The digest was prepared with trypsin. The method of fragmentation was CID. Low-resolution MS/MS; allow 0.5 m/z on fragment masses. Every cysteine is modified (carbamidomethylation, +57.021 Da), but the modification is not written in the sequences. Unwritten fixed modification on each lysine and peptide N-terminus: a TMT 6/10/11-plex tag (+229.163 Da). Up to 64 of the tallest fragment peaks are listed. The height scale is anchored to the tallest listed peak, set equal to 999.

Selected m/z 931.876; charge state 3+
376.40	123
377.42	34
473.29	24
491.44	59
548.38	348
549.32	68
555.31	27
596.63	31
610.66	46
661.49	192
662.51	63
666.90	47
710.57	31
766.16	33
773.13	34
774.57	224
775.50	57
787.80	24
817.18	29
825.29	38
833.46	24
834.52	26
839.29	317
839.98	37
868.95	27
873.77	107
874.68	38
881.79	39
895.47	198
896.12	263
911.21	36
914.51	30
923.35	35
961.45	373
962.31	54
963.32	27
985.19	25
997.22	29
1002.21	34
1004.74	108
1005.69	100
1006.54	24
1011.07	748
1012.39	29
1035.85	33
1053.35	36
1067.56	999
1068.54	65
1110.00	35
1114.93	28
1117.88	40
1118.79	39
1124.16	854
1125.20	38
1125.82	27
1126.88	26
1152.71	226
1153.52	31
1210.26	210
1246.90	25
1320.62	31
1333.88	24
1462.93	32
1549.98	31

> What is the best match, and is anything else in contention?
KFVGGSGQISEQIMVLLGDK
Confidence: near certain
Close rivals: none found

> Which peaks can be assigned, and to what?
y1 (376.40); y1 M+1 (377.42); y2 (491.44); y3 (548.38); y3 M+1 (549.32); b8^2 (610.66); y4 (661.49); y4 M+1 (662.51); b10^2 (710.57); y5 (774.57); y5 M+1 (775.50); b12^2 (839.29); y6 (873.77); y6 M+1 (874.68); b13^2 (895.47); b14^2 (961.45); y7 (1004.74); b16^2 (1067.56); y8 (1117.88)

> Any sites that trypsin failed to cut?
After K1; 1 in total.

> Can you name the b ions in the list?
b8, b10, b12, b13, b14 and b16.

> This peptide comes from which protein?
Amine oxidase [flavin-containing] A (Maoa, Q64133), residues 218 to 237.